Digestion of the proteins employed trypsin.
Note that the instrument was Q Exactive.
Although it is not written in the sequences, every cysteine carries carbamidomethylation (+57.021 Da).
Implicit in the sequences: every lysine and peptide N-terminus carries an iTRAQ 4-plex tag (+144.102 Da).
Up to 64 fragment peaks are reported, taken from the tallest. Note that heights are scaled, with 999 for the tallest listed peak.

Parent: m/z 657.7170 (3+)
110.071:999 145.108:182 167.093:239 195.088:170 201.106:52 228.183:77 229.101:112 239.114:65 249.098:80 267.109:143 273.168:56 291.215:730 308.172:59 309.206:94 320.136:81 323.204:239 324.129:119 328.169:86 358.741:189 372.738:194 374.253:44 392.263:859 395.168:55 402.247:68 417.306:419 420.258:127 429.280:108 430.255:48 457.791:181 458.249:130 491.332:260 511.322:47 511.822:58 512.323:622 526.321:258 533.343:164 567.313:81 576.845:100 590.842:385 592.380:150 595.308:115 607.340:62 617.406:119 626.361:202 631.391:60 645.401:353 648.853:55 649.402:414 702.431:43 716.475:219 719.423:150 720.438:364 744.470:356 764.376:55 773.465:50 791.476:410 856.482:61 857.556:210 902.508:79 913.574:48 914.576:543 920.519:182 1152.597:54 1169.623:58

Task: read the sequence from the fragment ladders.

With a charge of 3+, the precursor at m/z 657.7170 amounts to 1970.129 Da as a neutral molecule.

y-ion series, C-terminus onward, starting at 19.018 (water plus a proton):
y1 291.215: +272.197 = K(+144.10)
y2 392.263: +101.048 = T
y3 491.332: +99.069 = V
y4 592.380: +101.048 = T
y5 649.402: +57.022 = G
y6 720.438: +71.036 = A
y7 791.476: +71.038 = A
y8 920.519: +129.043 = E
Last y ion to whole peptide (MH+): 1050.62 = a stretch that the mass alone does not identify

b-ion series, N-terminus onward, starting at 1.007 (a proton):
b1 417.306: +416.299 = K(+144.10) with the terminal +144.10
b3 645.401: +228.095 = a gap that could be D + L/I, or E + V, or M + P, or N + N
b4 744.470: +99.069 = V
b5 857.556: +113.086 = L/I
b6 914.576: +57.020 = G

b 914.576 plus y 920.519 differs from the neutral mass plus two protons by 137.05 = H

Reading, N- to C-terminus: K{228.095}VLGHEAAGTVTK (unresolved stretches are given as masses). L = Leu or Ile.

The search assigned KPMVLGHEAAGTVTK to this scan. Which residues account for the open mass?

Gap 228.095 -> PM (228.093)
Peptide mass: 1970.135 Da (calculated).

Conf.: 99%
Ions assigned: imm. H (110.071), y2 (392.263), y1 (291.215), b6 (914.576), b1 (417.306), y5 (649.402), y7 (791.476), b8++ (590.842), y6 (720.438), b4 (744.470), b3 (645.401), y3 (491.332), b7++ (526.321), int. GH-CO (167.093), b3++ (323.204), a4 (716.475), b5 (857.556), b9++ (626.361), b4++ (372.738), y8 (920.519), tag ion (145.108), b6++ (457.791), int. GH (195.088), y4 (592.380), int. HE (267.109), int. GHE (324.129), a3 (617.406), int. PM (229.101), b5++ (429.280), int. PMV (328.169), int. HE-H2O (249.098), y8-H2O (902.508), int. HE-CO (239.114), y5-H2O (631.391), int. LGH (308.172), int. GHEA (395.168), int. PM-CO (201.106), y7-H2O (773.465), y2-H2O (374.253), y6-H2O (702.431)